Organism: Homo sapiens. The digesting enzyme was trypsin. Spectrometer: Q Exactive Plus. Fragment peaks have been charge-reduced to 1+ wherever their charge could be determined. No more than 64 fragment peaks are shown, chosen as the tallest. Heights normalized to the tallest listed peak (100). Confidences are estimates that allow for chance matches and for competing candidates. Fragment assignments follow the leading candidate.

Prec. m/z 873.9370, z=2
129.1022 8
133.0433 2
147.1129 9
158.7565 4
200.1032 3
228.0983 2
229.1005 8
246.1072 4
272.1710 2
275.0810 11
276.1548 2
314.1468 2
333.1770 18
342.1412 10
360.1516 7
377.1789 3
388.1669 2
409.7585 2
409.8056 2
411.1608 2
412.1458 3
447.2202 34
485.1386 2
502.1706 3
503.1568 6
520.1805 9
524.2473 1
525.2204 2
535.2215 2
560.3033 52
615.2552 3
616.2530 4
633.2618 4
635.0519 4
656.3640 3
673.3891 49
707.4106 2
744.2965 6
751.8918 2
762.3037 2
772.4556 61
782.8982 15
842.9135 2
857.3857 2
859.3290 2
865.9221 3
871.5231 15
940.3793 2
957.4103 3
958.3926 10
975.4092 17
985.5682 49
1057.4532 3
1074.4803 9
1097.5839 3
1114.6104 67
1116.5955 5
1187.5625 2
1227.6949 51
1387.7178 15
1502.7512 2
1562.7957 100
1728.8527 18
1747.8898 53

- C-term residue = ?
  Lysine (K).

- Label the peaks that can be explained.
  y1 +K 147.1129
y2 +E 276.1548
y3 +G 333.1770
y4 +N 447.2202
y5 +L 560.3033
y6 +I 673.3891
y7 +V 772.4556
y8 +V 871.5231
y9 +N 985.5682
y10 +E 1114.6104
y11 +L 1227.6949
y12 +C(+57.02) 1387.7178
b3 +SGT 246.1072
b4 +N 360.1516
b5 +C(+57.02) 520.1805
b6 +L 633.2618
b7 +E 762.3037
b9 +NV 975.4092
b10 +V 1074.4803
b11 +I 1187.5625
y1-18 129.1022
y6-17 656.3640
y10-17 1097.5839
b3-18 228.0983
b4-18 342.1412
b5-18 502.1706
b5-17 503.1568
b6-18 615.2552
b7-18 744.2965
b8-17 859.3290
b9-18 957.4103
b9-17 958.3926
b10-17 1057.4532
int(NC(+57.02)) 275.0810
int(NC(+57.02)L) 388.1669
Imm-C(cam) 133.0433

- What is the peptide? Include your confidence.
  SGTNC(+57.02)LENVVILNGEK
Confidence in the match: confident

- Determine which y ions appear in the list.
  y1, y2, y3, y4, y5, y6, y7, y8, y9, y10, y11 and y12.

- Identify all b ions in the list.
  b3, b4, b5, b6, b7, b9, b10 and b11.

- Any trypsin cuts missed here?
  Zero missed sites.

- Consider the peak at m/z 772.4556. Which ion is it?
  Peak m/z 772.4556 -> y7: the last 7 residues (VILNGEK), charge 1+.